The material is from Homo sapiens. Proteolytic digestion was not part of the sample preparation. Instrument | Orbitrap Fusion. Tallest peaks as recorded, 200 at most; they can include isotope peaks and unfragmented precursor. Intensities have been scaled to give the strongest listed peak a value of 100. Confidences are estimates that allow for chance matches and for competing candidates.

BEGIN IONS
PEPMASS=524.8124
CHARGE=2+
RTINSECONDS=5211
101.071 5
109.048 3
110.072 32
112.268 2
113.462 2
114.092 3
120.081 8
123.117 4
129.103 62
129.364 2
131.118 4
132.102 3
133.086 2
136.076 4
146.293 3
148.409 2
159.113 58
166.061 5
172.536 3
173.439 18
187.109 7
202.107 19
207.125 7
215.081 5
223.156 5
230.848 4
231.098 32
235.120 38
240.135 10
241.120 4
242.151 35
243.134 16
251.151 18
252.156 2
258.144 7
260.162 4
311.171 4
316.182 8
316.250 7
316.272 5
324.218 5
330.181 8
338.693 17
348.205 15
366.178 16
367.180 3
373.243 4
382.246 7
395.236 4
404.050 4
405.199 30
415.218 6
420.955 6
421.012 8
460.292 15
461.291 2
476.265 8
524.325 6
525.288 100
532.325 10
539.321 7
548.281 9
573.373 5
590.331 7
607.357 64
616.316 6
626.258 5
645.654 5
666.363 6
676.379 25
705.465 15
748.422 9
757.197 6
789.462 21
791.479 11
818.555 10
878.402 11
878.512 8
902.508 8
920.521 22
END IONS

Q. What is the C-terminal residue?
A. Leucine or isoleucine [L/I].

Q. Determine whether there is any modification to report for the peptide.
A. Modifications to report: none.

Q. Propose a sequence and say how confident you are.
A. KEALPHLQI 0.99

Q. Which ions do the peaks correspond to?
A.
Imm-Q: 101.071
Imm-H: 110.072
y1-H2O: 114.092
y1: 132.102
b2-H2O: 240.135
b2-NH3: 241.120
y2-H2O: 242.151
y2-NH3: 243.134
b2: 258.144
y2: 260.162
b3-H2O: 311.171
b6-NH3 2+: 330.181
b6 2+: 338.693
internal-LPH: 348.205
y3: 373.243
b7 2+: 395.236
internal-LPHL: 461.291
internal-PHLQ: 476.265
b5: 539.321
y5-NH3: 590.331
y5: 607.357
b6: 676.379
b7: 789.462
y7: 791.479
y8-H2O: 902.508
y8: 920.521